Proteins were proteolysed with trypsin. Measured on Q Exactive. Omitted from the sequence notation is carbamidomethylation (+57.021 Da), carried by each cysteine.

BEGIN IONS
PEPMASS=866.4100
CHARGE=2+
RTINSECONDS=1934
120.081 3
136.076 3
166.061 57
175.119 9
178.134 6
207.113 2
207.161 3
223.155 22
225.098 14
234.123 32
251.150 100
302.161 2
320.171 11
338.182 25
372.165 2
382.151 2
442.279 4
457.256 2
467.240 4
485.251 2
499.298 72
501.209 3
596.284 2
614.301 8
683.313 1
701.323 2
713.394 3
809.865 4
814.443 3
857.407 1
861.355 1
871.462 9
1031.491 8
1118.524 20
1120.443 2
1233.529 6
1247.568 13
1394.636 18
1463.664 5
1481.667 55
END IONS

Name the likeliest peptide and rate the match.
IHSFESCGTVDGPGIR (0.99)

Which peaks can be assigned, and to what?
b2 at 251.150 | y5 at 499.298 | y14 at 1481.667 | b3 at 338.182 | a2 at 223.155 | y11 at 1118.524 | y13 at 1394.636 | internal HS at 225.098 | y12 at 1247.568 | b3-H2O at 320.171 | y1 at 175.119 | y9 at 871.462 | y10 at 1031.491 | b11 at 1233.529 | y14-H2O at 1463.664 | y4 at 442.279 | y15^2 at 809.865 | b4-H2O at 467.240 | b9-H2O^2 at 501.209 | immonium F at 120.081 | y7 at 713.394 | y8 at 814.443 | b4 at 485.251 | b5-H2O at 596.284 | internal HSF at 372.165 | a4 at 457.256 | b6 at 701.323 | b6-H2O at 683.313 | prec-H2O^2 at 857.407 | b7 at 861.355

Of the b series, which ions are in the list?
b2, b3, b4, b6, b7 and b11.

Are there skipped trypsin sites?
Count: 0.

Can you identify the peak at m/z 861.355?
Assignment for m/z 861.355: b7, i.e. the first 7 residues (IHSFESC), charge 1+.

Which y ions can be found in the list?
y1, y4, y5, y7, y8, y9, y10, y11, y12, y13, y14 and y15.